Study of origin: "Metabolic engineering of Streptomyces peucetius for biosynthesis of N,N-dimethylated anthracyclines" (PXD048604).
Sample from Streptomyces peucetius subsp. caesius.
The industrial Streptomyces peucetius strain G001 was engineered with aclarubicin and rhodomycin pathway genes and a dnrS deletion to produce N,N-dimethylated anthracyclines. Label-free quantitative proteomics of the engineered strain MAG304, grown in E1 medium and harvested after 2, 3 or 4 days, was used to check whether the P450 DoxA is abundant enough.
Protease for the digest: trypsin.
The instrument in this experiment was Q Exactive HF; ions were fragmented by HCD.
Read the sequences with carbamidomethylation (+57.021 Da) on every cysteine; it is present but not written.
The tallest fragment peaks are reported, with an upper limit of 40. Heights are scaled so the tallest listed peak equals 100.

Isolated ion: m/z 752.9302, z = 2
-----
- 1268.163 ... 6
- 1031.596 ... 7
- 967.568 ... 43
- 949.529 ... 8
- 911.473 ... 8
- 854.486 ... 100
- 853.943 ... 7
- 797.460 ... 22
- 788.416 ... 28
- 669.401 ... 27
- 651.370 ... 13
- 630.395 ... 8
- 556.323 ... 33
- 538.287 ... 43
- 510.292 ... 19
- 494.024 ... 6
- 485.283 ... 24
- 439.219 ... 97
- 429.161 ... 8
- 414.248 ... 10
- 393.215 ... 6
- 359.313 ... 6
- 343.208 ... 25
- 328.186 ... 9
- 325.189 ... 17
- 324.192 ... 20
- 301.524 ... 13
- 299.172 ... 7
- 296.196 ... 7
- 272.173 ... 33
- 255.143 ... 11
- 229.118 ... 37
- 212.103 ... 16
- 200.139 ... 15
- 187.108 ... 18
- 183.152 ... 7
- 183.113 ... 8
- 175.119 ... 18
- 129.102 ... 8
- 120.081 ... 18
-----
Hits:
1. [-17.0265]-QVIDVLGQIAAAAPR	very high
Modified residues: cyclisation to pyroglutamate on the N-terminus
Chemical formula: C67H113N19O20
Theoretical neutral mass: 1503.8409 Da
Precursor neutral mass: 1503.846 Da
Residues whose order the peaks leave open: Q1-I3
Ions assigned:
854.486,y9
439.219,b4
538.287,b5
967.568,y10
229.118,internal-ID
556.323,y6
272.173,y2
669.401,y7
343.208,y3
485.283,y5
797.460,y8
324.192,b3
510.292,a5
175.119,y1
651.370,b6
255.143,y2-NH3
414.248,y4
328.186,internal-VID
183.113,a2
949.529,b9
299.172,internal-LGQ
296.196,a3